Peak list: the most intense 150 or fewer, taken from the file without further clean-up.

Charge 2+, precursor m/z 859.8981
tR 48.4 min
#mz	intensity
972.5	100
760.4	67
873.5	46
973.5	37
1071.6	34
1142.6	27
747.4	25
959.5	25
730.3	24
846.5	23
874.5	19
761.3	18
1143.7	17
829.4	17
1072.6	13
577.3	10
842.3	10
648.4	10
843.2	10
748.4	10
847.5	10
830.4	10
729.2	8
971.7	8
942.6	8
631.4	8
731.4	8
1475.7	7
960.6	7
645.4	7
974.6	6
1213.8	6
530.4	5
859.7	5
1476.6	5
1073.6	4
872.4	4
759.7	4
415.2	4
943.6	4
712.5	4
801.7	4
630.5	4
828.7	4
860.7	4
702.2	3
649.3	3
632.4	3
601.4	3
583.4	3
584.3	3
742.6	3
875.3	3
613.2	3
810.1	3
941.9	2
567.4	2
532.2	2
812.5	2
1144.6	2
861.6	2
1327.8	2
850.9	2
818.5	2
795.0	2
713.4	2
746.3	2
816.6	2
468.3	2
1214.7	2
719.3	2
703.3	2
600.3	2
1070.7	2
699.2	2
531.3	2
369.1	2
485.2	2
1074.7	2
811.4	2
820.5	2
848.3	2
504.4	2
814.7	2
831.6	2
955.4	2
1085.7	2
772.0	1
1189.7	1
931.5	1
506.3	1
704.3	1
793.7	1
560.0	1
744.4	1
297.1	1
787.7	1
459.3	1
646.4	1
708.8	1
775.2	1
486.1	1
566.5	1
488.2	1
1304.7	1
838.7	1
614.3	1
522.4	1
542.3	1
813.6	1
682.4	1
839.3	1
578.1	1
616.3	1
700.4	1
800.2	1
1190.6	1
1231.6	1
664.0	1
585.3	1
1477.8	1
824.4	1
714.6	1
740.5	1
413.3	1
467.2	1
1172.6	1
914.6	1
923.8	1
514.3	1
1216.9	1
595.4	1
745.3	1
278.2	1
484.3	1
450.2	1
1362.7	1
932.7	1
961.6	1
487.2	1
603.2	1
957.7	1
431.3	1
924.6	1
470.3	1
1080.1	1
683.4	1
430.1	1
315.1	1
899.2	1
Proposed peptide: FDENAAVVIN(deam)DDGNPK (prob. 0.95)
Modifications: deamidation on N10
Chemical formula: C73H111N19O29
Error: +1.2 ppm
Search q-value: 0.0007
Protein match: Large ribosomal subunit protein uL14 (rplN, A0A1M5ZT01)
Taxon: Butyrivibrio fibrisolvens
Neutral mass: 1717.782 Da
Order not shown by the fragments: F1-E3, G13-N14, P15-K16
Fragment assignments: y4 = 415.2; y5 = 530.4; y5 iso1 = 531.3; b5 = 577.3; b5 iso1 = 578.1; b6-H2O = 630.5; b6-NH3 = 631.4; b6-NH3 iso1 = 632.4; y6 = 645.4; y6 iso1 = 646.4; b6 = 648.4; b6 iso1 = 649.3; y14(2+) or b7-H2O = 729.2; b7-NH3 = 730.3; b7-NH3 iso1 = 731.4; b7 = 747.4; b7 iso1 = 748.4; y7 = 760.4; y7 iso1 = 761.3; a8 = 818.5; b8-NH3 = 829.4; b8-NH3 iso1 = 830.4; b8 = 846.5; b8 iso1 = 847.5; y8 = 873.5; y8 iso1 = 874.5; b9-NH3 = 942.6; b9-NH3 iso1 = 943.6; b9 = 959.5; b9 iso1 = 960.6; y9 = 972.5; y9 iso1 = 973.5; y10 = 1071.6; y10 iso1 = 1072.6; y11 = 1142.6; y11 iso1 = 1143.7; y12 = 1213.8; y12 iso1 = 1214.7; y13 = 1327.8; b14 = 1475.7; b14 iso1 = 1476.6

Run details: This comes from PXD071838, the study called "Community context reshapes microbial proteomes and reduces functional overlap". The peptides result from digestion with trypsin. Fragmentation method: CID. Low-resolution MS/MS; allow 0.5 m/z on fragment masses.